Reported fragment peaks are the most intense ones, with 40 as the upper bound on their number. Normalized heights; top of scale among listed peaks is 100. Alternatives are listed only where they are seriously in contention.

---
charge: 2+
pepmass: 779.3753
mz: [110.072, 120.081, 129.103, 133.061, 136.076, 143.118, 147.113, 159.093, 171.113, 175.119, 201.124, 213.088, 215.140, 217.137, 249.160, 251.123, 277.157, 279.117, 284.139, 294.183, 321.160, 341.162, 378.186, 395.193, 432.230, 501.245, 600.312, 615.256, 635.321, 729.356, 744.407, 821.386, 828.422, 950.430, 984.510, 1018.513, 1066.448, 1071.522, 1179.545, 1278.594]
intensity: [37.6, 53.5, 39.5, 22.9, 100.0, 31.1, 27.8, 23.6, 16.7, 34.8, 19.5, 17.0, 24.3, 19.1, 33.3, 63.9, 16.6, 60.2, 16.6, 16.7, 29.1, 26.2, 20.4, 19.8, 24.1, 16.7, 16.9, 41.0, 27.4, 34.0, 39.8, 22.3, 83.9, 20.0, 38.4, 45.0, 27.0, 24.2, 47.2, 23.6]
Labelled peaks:
mz,ion
147.11,y(1)
321.16,y(2)
1071.52,y(8)
171.11,b(2)
600.31,b(6)
129.10,y(1)-H2O
143.12,a(2)
120.08,immonium F
Sequence: AVQGMLDFDFIC[Propionamide]K 30%
Neutral mass: 1556.736 Da

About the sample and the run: The material is from Sordaria macrospora. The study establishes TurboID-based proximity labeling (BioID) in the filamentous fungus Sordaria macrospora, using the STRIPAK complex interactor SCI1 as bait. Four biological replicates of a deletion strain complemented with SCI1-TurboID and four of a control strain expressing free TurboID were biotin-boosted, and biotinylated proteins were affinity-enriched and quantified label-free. Conditions of this sample: material: mycelium; medium: Sordaria Westergaard's medium with 50 nM biotin and 40 mg/L arginine; time: 4 days growth; treatment: biotin boost 10 µM, 30 min; extract: biotin affinity purification (Strep-Tactin). Protease used: trypsin. Acquisition instrument: Q Exactive HF. These are deconvoluted peaks, so an ion of higher charge, the precursor included, can appear at its 1+ m/z.